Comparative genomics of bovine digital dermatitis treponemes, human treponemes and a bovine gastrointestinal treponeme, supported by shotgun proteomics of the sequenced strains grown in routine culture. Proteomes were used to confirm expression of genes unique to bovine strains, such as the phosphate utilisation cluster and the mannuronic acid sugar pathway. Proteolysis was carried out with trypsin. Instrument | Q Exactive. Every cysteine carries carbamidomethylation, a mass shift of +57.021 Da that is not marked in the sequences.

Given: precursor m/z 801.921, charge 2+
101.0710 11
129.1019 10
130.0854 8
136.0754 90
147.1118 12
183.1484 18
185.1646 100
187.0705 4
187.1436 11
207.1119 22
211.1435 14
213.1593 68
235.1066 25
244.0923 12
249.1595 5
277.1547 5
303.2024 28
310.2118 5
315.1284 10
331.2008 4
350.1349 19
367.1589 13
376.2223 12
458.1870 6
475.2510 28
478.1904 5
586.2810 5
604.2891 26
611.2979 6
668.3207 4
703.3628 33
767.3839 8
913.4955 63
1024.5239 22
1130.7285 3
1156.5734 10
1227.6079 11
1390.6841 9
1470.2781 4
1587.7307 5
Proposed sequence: VIYADQPIVEGDGVK
Reliability: 99%
Share of listed intensity explained: 92%
Bond coverage: 9 of 14
Observed mass: 1601.827 Da
Order not shown by the fragments: V1-I2, D5-Q6, P7-I8, G11-D12, G13-V14
Fragment annotation:
* 101.07 = Q immonium
* 129.10 = y1-H2O
* 130.09 = y1-NH3
* 136.08 = Y immonium
* 147.11 = y1
* 183.15 = int(PI-CO)
* 185.16 = a2
* 187.07 = int(AD)
* 207.11 = int(YA-CO)
* 211.14 = int(PI)
* 213.16 = b2
* 235.11 = int(YA)
* 244.09 = int(DQ)
* 249.16 = int(IY-CO)
* 277.15 = int(IY)
* 303.20 = y3
* 310.21 = int(PIV)
* 315.13 = int(ADQ)
* 350.13 = int(YAD)
* 376.22 = b3
* 475.25 = y5
* 478.19 = int(YADQ)
* 586.28 = y6-H2O
* 604.29 = y6
* 611.30 = int(PIVEGD)
* 703.36 = y7
* 913.50 = y9
* 1024.52 = y10-NH3
* 1156.57 = y11
* 1227.61 = y12
* 1390.68 = y13